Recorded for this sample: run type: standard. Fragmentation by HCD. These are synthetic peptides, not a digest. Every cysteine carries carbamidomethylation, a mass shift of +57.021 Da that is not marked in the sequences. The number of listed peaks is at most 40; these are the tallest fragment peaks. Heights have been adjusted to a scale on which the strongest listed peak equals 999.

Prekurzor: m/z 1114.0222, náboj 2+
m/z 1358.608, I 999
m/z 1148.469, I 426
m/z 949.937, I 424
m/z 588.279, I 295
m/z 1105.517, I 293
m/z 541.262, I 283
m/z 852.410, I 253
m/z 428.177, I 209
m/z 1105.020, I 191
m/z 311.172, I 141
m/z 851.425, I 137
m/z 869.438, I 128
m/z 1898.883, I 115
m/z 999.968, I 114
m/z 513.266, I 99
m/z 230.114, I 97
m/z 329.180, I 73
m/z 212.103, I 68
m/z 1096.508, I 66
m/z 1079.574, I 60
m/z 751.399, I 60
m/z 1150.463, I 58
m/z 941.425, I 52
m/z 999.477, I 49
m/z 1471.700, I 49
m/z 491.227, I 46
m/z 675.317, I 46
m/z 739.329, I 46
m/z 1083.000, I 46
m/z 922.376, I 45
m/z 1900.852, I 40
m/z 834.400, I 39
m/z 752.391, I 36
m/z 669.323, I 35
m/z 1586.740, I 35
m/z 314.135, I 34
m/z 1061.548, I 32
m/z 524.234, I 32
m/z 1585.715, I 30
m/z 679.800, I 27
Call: QTVPSENIPLPECSSPPSCK
P(correct): 0.99
Modifications: only the fixed ones; Formula: C93H151N25O34S2; Calculated mass: 2226.0297 Da; Precursor error: +0.1 ppm; Explained intensity: 89%; Cleavages seen: 11 of 19
Fragment assignments:
m/z 1358.608, I 999, label y12
m/z 1148.469, I 426, label y10
m/z 949.937, I 424, label y17^2
m/z 588.279, I 295, label y5
m/z 1105.517, I 293, label parent-NH3^2
m/z 541.262, I 283, label int PSENI
m/z 852.410, I 253, label b8-NH3
m/z 428.177, I 209, label int PSEN
m/z 1105.020, I 191, label parent-H2O^2
m/z 311.172, I 141, label b3-H2O
m/z 851.425, I 137, label b8-H2O
m/z 869.438, I 128, label b8
m/z 1898.883, I 115, label y17
m/z 999.968, I 114, label unassigned
m/z 513.266, I 99, label b5
m/z 230.114, I 97, label b2
m/z 329.180, I 73, label b3
m/z 212.103, I 68, label b2-H2O
m/z 1096.508, I 66, label unassigned
m/z 1079.574, I 60, label b10
m/z 751.399, I 60, label unassigned
m/z 1150.463, I 58, label unassigned
m/z 941.425, I 52, label y17-NH3^2
m/z 999.477, I 49, label y18^2
m/z 1471.700, I 49, label y13
m/z 491.227, I 46, label y4
m/z 675.317, I 46, label y6
m/z 739.329, I 46, label b7-NH3
m/z 1083.000, I 46, label unassigned
m/z 922.376, I 45, label y8
m/z 1900.852, I 40, label unassigned
m/z 834.400, I 39, label unassigned
m/z 752.391, I 36, label unassigned
m/z 669.323, I 35, label unassigned
m/z 1586.740, I 35, label unassigned
m/z 314.135, I 34, label int PSE
m/z 1061.548, I 32, label b10-H2O
m/z 524.234, I 32, label unassigned
m/z 1585.715, I 30, label y14
m/z 679.800, I 27, label y12^2